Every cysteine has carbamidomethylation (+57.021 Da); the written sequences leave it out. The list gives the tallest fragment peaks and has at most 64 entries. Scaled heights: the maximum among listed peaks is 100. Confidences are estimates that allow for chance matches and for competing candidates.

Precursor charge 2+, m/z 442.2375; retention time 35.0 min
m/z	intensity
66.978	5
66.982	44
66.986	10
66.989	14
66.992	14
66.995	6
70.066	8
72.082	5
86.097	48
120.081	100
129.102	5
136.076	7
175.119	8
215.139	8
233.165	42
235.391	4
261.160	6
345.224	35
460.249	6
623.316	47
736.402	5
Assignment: IFYDVAR (confidence 0.95)
Modified residues: none | Molecular formula: C42H62N10O11 | Error: +0.6 ppm | Intensity explained: 71% | Cleavages seen: 4 of 6 | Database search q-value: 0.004 | Protein: 5-dehydro-2-deoxygluconokinase IolC (iolC, A0A0H3C6B4) | Species: Caulobacter vibrioides | Precursor neutral mass: 882.460 Da
Identified fragments:
- 175.119: y_1
- 345.224: y_3
- 460.249: y_4
- 623.316: y_5
- 261.160: b_2
- 233.165: a_2
- 72.082: Imm-V
- 86.097: Imm-L/I
- 120.081: Imm-F
- 136.076: Imm-Y

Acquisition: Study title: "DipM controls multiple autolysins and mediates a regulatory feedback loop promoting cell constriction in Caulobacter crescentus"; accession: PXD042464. Organism: Caulobacter vibrioides. Conditions of this sample: strain: NA1000 derivative; material: cells; extract: anti-FLAG co-immunoprecipitation after formaldehyde crosslinking. Digestion of the proteins employed trypsin. MS/MS on Q Exactive Plus, fragmentation by HCD.